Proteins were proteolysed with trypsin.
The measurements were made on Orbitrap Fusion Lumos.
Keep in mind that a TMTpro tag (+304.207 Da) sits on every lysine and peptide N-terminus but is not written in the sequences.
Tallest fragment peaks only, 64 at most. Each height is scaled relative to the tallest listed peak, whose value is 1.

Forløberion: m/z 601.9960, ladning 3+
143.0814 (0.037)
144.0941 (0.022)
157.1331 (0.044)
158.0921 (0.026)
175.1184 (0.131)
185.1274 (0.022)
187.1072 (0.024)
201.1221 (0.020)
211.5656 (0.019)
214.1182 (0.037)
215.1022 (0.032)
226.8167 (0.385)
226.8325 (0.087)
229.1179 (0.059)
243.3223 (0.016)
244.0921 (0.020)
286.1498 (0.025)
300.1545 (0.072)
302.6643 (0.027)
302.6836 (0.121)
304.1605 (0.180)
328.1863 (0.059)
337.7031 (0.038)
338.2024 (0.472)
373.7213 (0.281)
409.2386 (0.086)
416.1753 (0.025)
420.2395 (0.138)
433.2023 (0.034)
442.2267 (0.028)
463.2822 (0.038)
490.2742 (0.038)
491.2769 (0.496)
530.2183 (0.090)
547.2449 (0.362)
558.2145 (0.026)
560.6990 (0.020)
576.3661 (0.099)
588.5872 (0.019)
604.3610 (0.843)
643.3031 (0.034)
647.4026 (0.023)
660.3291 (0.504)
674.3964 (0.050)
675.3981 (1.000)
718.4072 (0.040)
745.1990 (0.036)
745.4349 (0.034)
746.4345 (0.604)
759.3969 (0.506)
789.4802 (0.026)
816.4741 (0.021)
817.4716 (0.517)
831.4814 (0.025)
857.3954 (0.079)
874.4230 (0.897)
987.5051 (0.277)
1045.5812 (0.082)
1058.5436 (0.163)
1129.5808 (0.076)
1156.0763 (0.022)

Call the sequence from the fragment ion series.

Precursor m/z 601.9960, charge 3+, neutral mass 1802.966 Da.

Here is the y series, read from the C-terminus and starting from water plus a proton (19.018):
y1 175.1184: +156.1006 = R
y2 304.1605: +129.0421 = E
y3 433.2023: +129.0418 = E
y4 547.2449: +114.0426 = N
y5 660.3291: +113.0842 = L/I
y6 759.3969: +99.0678 = V
y7 874.4230: +115.0261 = D
y8 987.5051: +113.0821 = L/I
y9 1058.5436: +71.0385 = A
y10 1129.5808: +71.0372 = A
End of the y ladder to MH+: 674.39 = a gap of unknown composition

With a proton (1.007) as the starting point, the b ladder from the N-terminus reads:
b1 420.2395: +419.2322 = D with the terminal +304.21
b2 491.2769: +71.0374 = A
b3 604.3610: +113.0841 = L/I
b4 675.3981: +71.0371 = A
b5 746.4345: +71.0364 = A
b6 817.4716: +71.0371 = A
b8 1045.5812: +228.1096 = possibly D + L/I, or E + V, or M + P (order not shown)

The match is the peptide DAIAAAIDVLNEER. Its calculated mass is 1802.970 Da. The ladders do not distinguish L from I.

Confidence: 99%
Fragment annotation: 143.0814 [internal AA]; 157.1331 [internal AI-CO]; 158.0921 [y1-NH3]; 175.1184 [y1]; 185.1274 [internal AI]; 187.1072 [internal DV-CO]; 201.1221 [internal ID-CO]; 214.1182 [internal AAA]; 215.1022 [internal DV]; 229.1179 [internal ID]; 244.0921 [internal NE]; 286.1498 [y2-H2O]; 300.1545 [internal AID]; 304.1605 [y2]; 328.1863 [internal IDV]; 416.1753 [y3-NH3]; 420.2395 [b1]; 433.2023 [y3]; 442.2267 [internal DVLN]; 463.2822 [a2]; 491.2769 [b2]; 530.2183 [y4-NH3]; 547.2449 [y4]; 576.3661 [a3]; 604.3610 [b3]; 643.3031 [y5-NH3]; 647.4026 [a4]; 660.3291 [y5]; 675.3981 [b4]; 746.4345 [b5]; 759.3969 [y6]; 789.4802 [a6]; 817.4716 [b6]; 857.3954 [y7-NH3]; 874.4230 [y7]; 987.5051 [y8]; 1045.5812 [b8]; 1058.5436 [y9]; 1129.5808 [y10]